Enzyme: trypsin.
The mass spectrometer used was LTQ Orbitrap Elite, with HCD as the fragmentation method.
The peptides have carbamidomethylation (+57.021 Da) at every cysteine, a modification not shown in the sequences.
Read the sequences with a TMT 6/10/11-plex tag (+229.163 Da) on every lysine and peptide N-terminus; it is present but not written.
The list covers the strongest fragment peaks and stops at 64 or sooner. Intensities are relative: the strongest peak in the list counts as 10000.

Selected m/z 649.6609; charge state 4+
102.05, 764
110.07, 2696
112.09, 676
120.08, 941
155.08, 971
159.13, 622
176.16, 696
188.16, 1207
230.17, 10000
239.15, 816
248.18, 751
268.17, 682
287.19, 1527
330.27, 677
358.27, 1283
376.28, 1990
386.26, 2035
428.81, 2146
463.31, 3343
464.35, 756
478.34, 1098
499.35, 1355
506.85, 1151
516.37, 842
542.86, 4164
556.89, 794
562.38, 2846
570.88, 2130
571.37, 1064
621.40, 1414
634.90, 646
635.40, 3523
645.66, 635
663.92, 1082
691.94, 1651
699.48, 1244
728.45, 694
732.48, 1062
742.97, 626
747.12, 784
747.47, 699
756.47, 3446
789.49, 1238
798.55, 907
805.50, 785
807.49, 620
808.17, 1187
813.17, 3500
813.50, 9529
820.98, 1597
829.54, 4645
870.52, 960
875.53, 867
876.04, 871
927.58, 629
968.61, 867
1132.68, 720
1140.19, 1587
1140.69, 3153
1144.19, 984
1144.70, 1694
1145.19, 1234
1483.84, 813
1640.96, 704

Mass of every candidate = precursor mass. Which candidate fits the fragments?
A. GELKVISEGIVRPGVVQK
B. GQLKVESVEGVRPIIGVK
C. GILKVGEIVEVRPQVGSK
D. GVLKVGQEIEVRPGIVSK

Choice D (GVLKVGQEIEVRPGIVSK).

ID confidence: firm, 99%
Matched peaks: 102.05 -> immonium E, 112.09 -> immonium R-NH3, 155.08 -> int PG, 230.17 -> cleaved tag, 268.17 -> int PGI, 287.19 -> b1, 358.27 -> a2, 376.28 -> y1, 386.26 -> b2, 428.81 -> b4²⁺, 463.31 -> y2, 478.34 -> b5²⁺, 499.35 -> b3, 506.85 -> b6²⁺, 542.86 -> y8²⁺, 562.38 -> y3, 570.88 -> b7²⁺, 635.40 -> b8²⁺, 663.92 -> y10²⁺, 691.94 -> b9²⁺, 728.45 -> y11²⁺, 732.48 -> y5, 747.47 -> b10-H2O²⁺, 756.47 -> b10²⁺, 820.98 -> y13²⁺, 829.54 -> y6, 870.52 -> y14²⁺, 875.53 -> b12-NH3²⁺, 968.61 -> y7-NH3, 1640.96 -> y13